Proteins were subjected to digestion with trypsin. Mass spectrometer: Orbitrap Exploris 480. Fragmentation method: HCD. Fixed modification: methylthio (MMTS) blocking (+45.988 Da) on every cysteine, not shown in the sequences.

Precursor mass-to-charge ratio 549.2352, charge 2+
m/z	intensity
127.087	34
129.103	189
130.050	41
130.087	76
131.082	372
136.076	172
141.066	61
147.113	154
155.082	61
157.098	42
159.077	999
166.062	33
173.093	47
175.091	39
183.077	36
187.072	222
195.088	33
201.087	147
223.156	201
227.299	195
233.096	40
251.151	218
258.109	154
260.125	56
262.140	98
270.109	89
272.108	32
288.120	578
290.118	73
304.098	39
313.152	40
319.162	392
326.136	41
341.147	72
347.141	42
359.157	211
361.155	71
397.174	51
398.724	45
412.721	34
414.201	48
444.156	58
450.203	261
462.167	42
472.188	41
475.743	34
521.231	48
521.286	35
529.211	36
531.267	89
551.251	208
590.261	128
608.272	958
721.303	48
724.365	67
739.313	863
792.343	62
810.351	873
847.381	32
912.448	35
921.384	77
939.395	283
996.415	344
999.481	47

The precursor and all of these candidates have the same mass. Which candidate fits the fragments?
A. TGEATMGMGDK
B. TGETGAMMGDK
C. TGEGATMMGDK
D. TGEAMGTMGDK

Option D, TGEAMGTMGDK. Count the b and y ions that match: 11 for A, 9 for B, 9 for C and 13 for D.

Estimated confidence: 99%
Explained peaks: 147.113 = y1, 262.140 = y2, 319.162 = y3, 450.203 = y4, 551.251 = y5, 608.272 = y6, 739.313 = y7, 810.351 = y8, 939.395 = y9, 996.415 = y10, 159.077 = b2, 288.120 = b3, 359.157 = b4, 129.103 = y1-H2O, 130.087 = y1-NH3, 590.261 = y6-H2O, 721.303 = y7-H2O, 361.155 = y7-H2O²⁺, 792.343 = y8-H2O, 921.384 = y9-H2O, 141.066 = b2-H2O, 270.109 = b3-H2O, 341.147 = b4-H2O, 472.188 = b5-H2O, 529.211 = b6-H2O, 131.082 = a2, 260.125 = a3, 173.093 = int EA-CO, 183.077 = int EA-H2O, 187.072 = int GE, 201.087 = int EA, 233.096 = int TM, 258.109 = int GEA, 272.108 = int MGT-H2O, 290.118 = int MGT, 304.098 = int MGD, 347.141 = int GTMG